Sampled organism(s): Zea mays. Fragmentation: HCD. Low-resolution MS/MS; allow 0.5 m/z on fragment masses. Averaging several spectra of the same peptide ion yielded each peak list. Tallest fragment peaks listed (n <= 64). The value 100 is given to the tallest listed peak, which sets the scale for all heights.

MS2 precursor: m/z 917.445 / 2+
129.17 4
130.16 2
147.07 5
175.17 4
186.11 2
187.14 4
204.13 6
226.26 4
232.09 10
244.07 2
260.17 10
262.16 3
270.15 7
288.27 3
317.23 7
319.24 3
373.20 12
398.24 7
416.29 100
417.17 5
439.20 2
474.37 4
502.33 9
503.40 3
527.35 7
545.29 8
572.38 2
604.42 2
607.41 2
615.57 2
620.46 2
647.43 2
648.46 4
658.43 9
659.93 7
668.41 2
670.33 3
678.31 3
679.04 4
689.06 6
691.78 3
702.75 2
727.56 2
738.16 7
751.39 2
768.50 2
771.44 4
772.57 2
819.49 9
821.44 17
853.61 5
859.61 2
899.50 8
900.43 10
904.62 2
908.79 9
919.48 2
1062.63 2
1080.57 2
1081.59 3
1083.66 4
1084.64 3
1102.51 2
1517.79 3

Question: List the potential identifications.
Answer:
#1 KPSGSDEASNEQTSVLGK	0.99

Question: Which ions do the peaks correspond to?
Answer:
  129.17 y1-H2O+
  147.07 y1+
  186.11 y2-H2O+
  187.14 y2-NH3+
  204.13 y2+
  226.26 b2+
  317.23 y3+
  398.24 y4-H2O+
  416.29 y4+
  417.17 y4+ M+1
  439.20 b5-H2O+
  572.38 b6+
  604.42 y6+
  853.61 y17++
  908.79 parent-H2O++
  1062.63 y10+
  1102.51 b11+
  1517.79 b15+

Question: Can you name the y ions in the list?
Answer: y1, y2, y3, y4, y6, y10 and y17.

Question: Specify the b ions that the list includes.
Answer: b2, b6, b11 and b15.